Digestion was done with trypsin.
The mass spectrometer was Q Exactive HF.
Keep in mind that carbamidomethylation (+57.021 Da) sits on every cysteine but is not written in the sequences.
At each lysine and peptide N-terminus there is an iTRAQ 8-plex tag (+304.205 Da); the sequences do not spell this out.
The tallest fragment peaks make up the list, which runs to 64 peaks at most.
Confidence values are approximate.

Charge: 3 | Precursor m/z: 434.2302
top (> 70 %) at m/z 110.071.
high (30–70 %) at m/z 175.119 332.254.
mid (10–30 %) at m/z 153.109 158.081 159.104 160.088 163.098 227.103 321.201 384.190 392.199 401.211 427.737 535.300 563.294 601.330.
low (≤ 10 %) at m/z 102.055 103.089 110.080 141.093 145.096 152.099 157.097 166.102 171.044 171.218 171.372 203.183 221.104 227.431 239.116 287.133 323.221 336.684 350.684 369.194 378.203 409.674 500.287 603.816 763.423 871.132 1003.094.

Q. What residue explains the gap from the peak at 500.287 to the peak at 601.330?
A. The gap comes to 101.043. The residue that fits is threonine (T), residue mass 101.048.

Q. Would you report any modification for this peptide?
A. None to report.

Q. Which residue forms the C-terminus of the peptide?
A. It is arginine (R).

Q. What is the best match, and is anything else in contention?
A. EEHTVPER
Posterior probability: 0.98
Other possibilities: nothing close

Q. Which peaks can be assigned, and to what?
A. {"175.119": "y1", "401.211": "y3", "500.287": "y4", "601.330": "y5", "563.294": "b2", "350.684": "b3^2+", "287.133": "y2-17", "384.190": "y3-17", "392.199": "b4-18^2+", "535.300": "a2", "221.104": "internal-HT-18", "227.103": "internal-PE", "239.116": "internal-HT", "102.055": "imm E", "110.071": "imm H"}

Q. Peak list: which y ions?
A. y1, y3, y4 and y5.